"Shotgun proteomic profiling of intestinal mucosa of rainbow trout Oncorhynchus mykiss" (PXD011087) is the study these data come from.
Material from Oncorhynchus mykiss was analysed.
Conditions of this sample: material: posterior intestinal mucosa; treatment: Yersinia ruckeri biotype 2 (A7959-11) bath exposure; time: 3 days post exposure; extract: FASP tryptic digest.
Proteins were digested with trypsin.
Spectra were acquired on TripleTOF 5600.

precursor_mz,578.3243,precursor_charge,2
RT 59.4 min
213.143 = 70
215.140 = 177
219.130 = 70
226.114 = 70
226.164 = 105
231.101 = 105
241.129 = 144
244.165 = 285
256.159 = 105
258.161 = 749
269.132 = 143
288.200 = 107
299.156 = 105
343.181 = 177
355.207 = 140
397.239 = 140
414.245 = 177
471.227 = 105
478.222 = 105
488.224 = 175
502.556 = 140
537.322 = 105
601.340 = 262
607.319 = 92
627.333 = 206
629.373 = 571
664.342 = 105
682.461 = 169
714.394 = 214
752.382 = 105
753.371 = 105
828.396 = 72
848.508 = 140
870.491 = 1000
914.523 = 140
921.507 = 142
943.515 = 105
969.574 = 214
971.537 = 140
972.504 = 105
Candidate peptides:
* WVGVILDEPK - 98%
Elemental formula: C55H86N12O15; Calculated monoisotopic mass: 1154.6336 Da; Error: +0.4 ppm; Neutral mass: 1154.634 Da
Assigned peaks: 244.165 (y2+) | 258.161 (a2+) | 343.181 (b3+) | 537.322 (b5-H2O+) | 714.394 (y6+) | 870.491 (y8+) | 969.574 (y9+)